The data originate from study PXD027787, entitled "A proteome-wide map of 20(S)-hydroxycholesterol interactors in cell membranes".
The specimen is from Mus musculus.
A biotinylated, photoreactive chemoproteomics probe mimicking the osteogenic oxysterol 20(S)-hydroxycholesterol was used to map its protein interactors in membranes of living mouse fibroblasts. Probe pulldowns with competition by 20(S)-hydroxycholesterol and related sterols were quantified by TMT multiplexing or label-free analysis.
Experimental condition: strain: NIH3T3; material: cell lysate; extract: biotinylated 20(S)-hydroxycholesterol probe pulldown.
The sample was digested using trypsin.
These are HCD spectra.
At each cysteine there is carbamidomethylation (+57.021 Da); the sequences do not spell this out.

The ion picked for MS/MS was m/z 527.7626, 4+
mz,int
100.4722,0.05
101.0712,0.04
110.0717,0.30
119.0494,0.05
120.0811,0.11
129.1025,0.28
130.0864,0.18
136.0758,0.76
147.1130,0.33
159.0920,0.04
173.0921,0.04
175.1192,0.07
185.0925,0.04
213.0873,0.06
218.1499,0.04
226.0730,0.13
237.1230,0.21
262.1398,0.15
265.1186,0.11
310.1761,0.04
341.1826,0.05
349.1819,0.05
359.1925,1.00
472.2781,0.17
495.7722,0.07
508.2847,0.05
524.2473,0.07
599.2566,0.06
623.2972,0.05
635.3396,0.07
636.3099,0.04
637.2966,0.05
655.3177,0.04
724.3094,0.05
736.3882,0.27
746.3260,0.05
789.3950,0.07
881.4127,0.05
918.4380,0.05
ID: ATVHDNKDGTYAVTYIPDK, probability 99%
Theoretical neutral mass: 2107.0222 Da
Bonds covered: 10 of 18
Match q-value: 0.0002
Protein: Filamin-B (Flnb, Q80X90)
Organism: Mus musculus
Residues whose order the peaks leave open: A1-T2, V3-D5, N6-D8, G9-A12
Fragment assignments: 110.07 [imm H], 129.10 [y1-H2O], 130.09 [y1-NH3], 136.08 [imm Y], 147.11 [y1], 173.09 [b2], 185.09 [int PD-CO], 213.09 [int PD], 237.12 [int TY-CO], 262.14 [y2], 265.12 [int TY], 341.18 [y3-H2O], 359.19 [y3], 472.28 [y4], 524.25 [b5], 635.34 [y5], 637.30 [b12 2+], 736.39 [y6], 881.41 [b8]